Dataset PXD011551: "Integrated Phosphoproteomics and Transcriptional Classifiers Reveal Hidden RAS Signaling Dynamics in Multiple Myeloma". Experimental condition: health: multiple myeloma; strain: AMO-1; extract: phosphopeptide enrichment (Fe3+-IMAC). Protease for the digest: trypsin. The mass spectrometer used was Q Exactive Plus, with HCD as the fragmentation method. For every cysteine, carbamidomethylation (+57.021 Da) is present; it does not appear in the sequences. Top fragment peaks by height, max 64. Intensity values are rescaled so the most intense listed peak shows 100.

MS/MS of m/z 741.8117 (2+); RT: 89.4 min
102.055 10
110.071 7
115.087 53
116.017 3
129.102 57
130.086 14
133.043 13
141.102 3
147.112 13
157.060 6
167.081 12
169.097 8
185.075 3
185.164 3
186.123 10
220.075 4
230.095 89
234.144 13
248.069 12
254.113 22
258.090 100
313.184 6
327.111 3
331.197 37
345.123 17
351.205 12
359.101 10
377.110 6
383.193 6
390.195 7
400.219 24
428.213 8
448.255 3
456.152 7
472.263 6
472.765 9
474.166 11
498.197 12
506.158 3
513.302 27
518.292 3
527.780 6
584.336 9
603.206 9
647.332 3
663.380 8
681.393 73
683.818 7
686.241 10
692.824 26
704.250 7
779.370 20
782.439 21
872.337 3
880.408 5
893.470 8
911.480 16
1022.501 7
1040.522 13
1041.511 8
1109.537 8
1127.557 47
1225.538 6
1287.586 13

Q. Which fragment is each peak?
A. y1 +K (147.112); y2 +S (234.144); y3 +P (331.197); y4 +S(ph) (498.197); y7 +PAI (779.370); y7(2+) (390.195); y8 +T (880.408); y11 +SEE (1225.538); b2 +PC (258.090); b3 +S (345.123); b4 +E (474.166); b5 +E (603.206); b6 +T (704.250); b8 +PA (872.337); y1-18 (129.102); y1-17 (130.086); y3-18 (313.184); y4-98 (400.219); y5-98 (513.302); y6-98 (584.336); y7-98 (681.393); y8-98 (782.439); y9-98 (911.480); y10-98 (1040.522); y11-98 (1127.557); y12-98 (1287.586); b3-18 (327.111); b4-18 (456.152); b6-18 (686.241); a2 (230.095); precursor-98(2+) (692.824); PA-28 internal (141.102); PA internal (169.097); CS-28 internal (220.075); CS internal (248.069); CSE-18 internal (359.101); CSE internal (377.110); CSEE internal (506.158); Imm-E (102.055); Imm-C(cam) (133.043)

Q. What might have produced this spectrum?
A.
- PCSEETPAIS(ph)PSK	99%